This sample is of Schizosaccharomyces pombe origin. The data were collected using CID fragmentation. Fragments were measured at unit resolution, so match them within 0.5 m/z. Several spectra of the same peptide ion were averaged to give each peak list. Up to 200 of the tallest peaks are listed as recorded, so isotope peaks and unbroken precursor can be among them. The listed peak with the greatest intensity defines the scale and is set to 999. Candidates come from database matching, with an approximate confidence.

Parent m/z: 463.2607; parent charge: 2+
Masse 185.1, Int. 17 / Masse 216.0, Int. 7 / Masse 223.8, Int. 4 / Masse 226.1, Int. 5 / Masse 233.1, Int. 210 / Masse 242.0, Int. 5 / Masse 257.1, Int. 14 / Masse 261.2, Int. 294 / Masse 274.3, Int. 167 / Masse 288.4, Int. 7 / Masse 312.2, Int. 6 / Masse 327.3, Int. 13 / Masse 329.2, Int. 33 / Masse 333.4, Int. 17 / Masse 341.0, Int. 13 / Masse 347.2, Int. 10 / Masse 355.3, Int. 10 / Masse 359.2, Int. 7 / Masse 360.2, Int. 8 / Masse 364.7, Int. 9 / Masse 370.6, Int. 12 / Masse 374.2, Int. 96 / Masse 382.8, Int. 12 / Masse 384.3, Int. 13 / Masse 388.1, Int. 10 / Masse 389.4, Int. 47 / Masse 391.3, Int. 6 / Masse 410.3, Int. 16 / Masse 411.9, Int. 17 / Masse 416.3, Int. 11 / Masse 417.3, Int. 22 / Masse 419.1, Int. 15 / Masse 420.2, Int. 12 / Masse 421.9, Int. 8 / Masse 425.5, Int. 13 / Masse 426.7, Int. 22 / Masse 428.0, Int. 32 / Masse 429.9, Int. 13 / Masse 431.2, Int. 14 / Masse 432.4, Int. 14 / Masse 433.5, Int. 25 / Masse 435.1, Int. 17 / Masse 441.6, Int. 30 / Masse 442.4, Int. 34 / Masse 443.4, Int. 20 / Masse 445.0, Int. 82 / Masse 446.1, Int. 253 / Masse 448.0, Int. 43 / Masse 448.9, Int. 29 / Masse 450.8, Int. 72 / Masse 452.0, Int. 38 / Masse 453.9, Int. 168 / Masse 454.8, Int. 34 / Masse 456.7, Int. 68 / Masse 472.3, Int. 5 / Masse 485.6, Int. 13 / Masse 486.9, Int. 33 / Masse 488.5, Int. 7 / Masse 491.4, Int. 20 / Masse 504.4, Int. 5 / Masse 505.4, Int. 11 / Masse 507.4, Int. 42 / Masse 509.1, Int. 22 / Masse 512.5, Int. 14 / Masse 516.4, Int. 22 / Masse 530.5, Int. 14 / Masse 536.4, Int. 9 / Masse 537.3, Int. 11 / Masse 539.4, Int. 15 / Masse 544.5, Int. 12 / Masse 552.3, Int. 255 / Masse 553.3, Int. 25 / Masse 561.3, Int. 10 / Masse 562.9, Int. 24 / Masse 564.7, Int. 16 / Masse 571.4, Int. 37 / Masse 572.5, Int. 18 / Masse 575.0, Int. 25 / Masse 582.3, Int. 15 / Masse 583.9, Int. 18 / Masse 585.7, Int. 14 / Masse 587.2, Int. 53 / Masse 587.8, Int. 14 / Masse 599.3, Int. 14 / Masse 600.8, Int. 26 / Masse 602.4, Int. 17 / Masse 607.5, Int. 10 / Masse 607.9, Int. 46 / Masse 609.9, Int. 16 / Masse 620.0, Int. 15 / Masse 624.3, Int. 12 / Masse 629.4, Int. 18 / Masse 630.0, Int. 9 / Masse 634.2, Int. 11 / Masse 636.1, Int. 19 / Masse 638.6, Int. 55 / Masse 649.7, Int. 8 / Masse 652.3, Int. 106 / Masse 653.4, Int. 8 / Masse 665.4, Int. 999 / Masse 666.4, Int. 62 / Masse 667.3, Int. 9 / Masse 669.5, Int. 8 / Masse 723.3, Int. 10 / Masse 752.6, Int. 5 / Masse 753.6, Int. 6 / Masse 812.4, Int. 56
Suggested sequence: IFLYDVR
Confidence: secure, 98%
Modifications: none
Chemical formula: C45H68N10O11
Calculated monoisotopic mass: 924.5069 Da
Share of listed intensity explained: 52%
Species: Schizosaccharomyces pombe
Order not fixed by the main ion series: V6-R7
Ions assigned: 274.3 -> y2; 389.4 -> y3; 552.3 -> y4; 665.4 -> y5; 812.4 -> y6; 261.2 -> b2; 374.2 -> b3; 652.3 -> b5; 233.1 -> a2; 553.3 -> y4 M+1; 653.4 -> b5 M+1; 666.4 -> y5 M+1